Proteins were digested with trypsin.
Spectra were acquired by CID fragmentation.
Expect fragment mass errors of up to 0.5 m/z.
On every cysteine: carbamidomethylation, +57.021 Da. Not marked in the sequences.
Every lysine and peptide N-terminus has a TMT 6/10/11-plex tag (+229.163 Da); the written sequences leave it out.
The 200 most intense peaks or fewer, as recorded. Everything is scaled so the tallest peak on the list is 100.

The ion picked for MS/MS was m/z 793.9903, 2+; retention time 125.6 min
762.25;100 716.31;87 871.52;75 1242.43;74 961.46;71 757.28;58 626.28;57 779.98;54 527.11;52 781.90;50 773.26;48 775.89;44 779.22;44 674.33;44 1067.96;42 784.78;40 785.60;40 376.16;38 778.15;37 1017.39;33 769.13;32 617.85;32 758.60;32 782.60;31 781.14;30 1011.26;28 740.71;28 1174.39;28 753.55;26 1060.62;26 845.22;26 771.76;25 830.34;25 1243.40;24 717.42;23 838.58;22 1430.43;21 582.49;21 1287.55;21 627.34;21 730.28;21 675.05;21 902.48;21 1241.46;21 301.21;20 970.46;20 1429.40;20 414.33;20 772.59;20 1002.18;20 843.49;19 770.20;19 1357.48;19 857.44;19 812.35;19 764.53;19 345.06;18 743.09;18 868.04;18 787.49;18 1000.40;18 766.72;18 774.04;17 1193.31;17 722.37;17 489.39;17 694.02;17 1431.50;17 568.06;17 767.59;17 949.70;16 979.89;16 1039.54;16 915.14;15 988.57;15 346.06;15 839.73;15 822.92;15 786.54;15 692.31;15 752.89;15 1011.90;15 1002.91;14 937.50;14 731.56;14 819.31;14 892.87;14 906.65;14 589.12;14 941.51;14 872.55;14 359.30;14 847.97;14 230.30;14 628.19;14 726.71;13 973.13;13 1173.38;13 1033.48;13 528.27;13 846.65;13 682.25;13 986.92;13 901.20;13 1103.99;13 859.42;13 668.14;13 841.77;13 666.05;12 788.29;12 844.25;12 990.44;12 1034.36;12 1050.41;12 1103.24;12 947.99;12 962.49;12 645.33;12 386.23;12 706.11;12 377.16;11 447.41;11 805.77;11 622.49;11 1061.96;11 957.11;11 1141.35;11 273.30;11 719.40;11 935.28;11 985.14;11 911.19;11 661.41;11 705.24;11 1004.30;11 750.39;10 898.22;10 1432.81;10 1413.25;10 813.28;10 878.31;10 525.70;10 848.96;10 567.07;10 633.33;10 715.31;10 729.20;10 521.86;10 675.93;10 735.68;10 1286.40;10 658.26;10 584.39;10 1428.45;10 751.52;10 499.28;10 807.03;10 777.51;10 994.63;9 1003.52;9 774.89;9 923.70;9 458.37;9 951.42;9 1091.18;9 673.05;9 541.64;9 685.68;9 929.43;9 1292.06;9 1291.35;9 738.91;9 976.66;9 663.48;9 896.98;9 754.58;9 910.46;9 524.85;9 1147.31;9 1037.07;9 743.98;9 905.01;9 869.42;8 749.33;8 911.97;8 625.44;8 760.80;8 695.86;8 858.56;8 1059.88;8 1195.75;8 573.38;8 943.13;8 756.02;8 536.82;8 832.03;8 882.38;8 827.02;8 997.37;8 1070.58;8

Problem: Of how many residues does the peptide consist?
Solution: Residue count: 11.

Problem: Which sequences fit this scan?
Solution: AILVMNPATAK, probability 99%

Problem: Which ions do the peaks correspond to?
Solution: 301.21 b1+, 376.16 y1+, 377.16 y1+ iso1, 386.23 a2+, 499.28 a3+, 527.11 b3+, 528.27 b3+ iso1, 626.28 b4+, 627.34 b4+ iso1, 716.31 y5+, 717.42 y5+ iso1, 757.28 b5+, 784.78 p-H2O++, 830.34 y6+, 871.52 b6+, 872.55 b6+ iso1, 961.46 y7+, 962.49 y7+ iso1, 1039.54 b8+, 1060.62 y8+

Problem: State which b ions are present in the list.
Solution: b1, b3, b4, b5, b6 and b8.

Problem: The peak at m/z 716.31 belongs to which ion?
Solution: For m/z 716.31, the assignment is y5+: the last 5 residues (PATAK), charge 1+.

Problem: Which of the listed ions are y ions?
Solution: y1, y5, y6, y7 and y8.